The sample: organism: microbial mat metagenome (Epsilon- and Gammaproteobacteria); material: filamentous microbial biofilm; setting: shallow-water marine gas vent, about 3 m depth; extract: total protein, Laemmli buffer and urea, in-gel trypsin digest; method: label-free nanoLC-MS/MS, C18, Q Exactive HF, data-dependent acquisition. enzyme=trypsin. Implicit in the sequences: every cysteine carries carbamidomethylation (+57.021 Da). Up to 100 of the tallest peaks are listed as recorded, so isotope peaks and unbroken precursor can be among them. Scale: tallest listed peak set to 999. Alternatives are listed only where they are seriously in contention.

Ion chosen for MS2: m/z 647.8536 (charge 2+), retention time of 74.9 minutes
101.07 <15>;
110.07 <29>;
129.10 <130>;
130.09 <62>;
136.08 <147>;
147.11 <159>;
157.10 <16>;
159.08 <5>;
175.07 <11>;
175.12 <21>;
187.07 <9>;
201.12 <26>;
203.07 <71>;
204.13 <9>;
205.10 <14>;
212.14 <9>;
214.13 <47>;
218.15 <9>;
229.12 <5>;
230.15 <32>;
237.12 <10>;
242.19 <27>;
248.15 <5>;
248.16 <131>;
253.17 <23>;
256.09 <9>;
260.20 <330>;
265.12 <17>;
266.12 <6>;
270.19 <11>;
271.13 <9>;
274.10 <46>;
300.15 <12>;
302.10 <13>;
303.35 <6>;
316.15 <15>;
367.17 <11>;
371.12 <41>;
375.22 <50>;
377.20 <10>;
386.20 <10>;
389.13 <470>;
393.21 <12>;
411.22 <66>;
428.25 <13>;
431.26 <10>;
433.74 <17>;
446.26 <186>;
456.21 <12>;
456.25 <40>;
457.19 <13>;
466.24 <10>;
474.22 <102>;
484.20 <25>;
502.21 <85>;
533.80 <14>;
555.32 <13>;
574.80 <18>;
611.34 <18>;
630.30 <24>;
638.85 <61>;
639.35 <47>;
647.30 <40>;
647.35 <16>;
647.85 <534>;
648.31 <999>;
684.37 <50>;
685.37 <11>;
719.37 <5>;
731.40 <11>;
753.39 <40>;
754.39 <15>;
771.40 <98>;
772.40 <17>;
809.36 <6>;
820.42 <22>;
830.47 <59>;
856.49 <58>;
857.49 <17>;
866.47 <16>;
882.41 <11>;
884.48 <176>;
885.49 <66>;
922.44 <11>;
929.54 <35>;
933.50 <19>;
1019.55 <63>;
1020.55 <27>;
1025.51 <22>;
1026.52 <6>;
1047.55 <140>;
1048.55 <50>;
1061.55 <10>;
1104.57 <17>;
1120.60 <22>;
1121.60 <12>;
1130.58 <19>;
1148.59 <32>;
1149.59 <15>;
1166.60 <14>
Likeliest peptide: LRADVESLYTK
Conf.: 99%
Modifications: none
Calculated monoisotopic mass: 1293.6929 Da
Mass error: -0.2 ppm
Cleavages seen: 8 of 10
Precursor neutral mass: 1293.693 Da
Fragment ions: 129.10 = y1-H2O | 130.09 = y1-NH3 | 136.08 = immonium Y | 147.11 = y1 | 230.15 = y2-H2O | 248.16 = y2 | 253.17 = b2-NH3 | 270.19 = b2 | 316.15 = internal VES | 377.20 = b7-H2O 2+ | 386.20 = b7 2+ | 393.21 = y3-H2O | 411.22 = y3 | 433.74 = b8-H2O 2+ | 456.25 = b4 | 555.32 = b5 | 574.80 = b10 2+ | 611.34 = y5 | 638.85 = parent-H2O 2+ | 639.35 = parent-H2O 2+ 13C | 647.85 = parent 2+ | 684.37 = b6 | 685.37 = b6 13C | 753.39 = b7-H2O | 754.39 = b7-H2O 13C | 771.40 = b7 | 772.40 = b7 13C | 856.49 = a8 | 857.49 = a8 13C | 866.47 = b8-H2O | 884.48 = b8 | 885.49 = b8 13C | 1019.55 = a9 | 1020.55 = a9 13C | 1025.51 = y9 | 1026.52 = y9 13C | 1047.55 = b9 | 1048.55 = b9 13C | 1120.60 = a10 | 1121.60 = a10 13C | 1130.58 = b10-H2O | 1148.59 = b10 | 1149.59 = b10 13C